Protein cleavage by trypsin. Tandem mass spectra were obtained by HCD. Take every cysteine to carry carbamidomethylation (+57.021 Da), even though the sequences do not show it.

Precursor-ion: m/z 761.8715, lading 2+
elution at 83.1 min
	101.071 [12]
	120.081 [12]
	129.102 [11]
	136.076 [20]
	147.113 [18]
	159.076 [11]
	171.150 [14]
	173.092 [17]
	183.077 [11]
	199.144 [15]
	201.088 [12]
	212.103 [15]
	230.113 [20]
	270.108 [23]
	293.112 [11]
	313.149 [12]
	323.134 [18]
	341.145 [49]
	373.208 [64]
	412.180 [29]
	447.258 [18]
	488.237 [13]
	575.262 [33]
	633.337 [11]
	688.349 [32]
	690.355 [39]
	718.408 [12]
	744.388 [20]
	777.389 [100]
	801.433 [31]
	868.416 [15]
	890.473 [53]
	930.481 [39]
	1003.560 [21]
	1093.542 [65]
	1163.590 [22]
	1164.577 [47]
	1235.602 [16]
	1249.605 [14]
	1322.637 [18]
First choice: EASAAYEILSDPEK
Conf.: 99%
Not ruled out: none
Modified residues: none
Monoisotopic mass: 1521.7199 Da
Error: +5.6 ppm
Precursor neutral mass: 1521.728 Da
Residues whose order the peaks leave open: E1-A2, P12-E13
Peak identities: y1 at 147.113, y3 at 373.208, y4 at 488.237, y5 at 575.262, y6 at 688.349, y7 at 801.433, y8 at 930.481, y9 at 1093.542, y10 at 1164.577, y11 at 1235.602, y12 at 1322.637, b2 at 201.088, y1-H2O at 129.102, b2-H2O at 183.077, b3-H2O at 270.108, b4-H2O at 341.145, b5-H2O at 412.180, a2 at 173.092, AS internal at 159.076, ASA-H2O internal at 212.103, ASA internal at 230.113, YE internal at 293.112, immonium Y at 136.076